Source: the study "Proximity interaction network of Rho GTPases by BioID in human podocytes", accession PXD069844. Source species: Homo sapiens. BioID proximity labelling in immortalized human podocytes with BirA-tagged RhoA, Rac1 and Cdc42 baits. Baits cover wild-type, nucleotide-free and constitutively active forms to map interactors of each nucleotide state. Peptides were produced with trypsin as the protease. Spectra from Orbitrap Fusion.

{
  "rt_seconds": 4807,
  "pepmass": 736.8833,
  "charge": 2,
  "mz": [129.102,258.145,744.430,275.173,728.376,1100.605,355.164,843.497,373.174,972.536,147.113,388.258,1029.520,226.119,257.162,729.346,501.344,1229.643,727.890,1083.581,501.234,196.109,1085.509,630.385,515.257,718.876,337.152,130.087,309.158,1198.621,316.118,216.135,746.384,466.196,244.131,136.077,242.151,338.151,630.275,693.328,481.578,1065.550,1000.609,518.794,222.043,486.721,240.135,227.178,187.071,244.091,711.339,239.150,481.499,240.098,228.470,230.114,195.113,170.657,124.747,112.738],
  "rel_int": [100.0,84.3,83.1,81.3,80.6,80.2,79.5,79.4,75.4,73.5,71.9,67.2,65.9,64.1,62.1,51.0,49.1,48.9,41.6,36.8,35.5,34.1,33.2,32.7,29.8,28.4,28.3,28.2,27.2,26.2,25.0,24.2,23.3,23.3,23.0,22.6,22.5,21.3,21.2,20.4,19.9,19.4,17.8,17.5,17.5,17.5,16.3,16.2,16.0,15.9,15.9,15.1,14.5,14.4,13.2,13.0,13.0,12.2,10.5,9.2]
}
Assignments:
129.102  y1-H2O
130.087  y1-NH3
147.113  y1
216.135  a2
226.119  b2-H2O
227.178  LL internal
242.151  LQ internal
244.131  b2
257.162  y2-H2O
258.145  y2-NH3
275.173  y2
355.164  b3-H2O
373.174  b3
388.258  y3
486.721  b8^2+
501.234  b4
501.344  y4
630.275  b5
630.385  y5
711.339  b6-H2O
727.890  precursor-H2O^2+
728.376  precursor-NH3^2+
729.346  b6
744.430  y6
843.497  y7
972.536  y8
1083.581  y9-NH3
1085.509  b9
1100.605  y9
1229.643  y10
What it could be:
  (fo)-SKEQEVNELLQK - fairly confident
Formula: C62H105N17O24
Error: +0.1 ppm
Share of listed intensity explained: 71%
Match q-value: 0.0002
Source protein: Ankycorbin (RAI14, Q9P0K7)
Species: Homo sapiens
Precursor neutral mass: 1471.752 Da
Order not fixed by the main ion series: S1-K2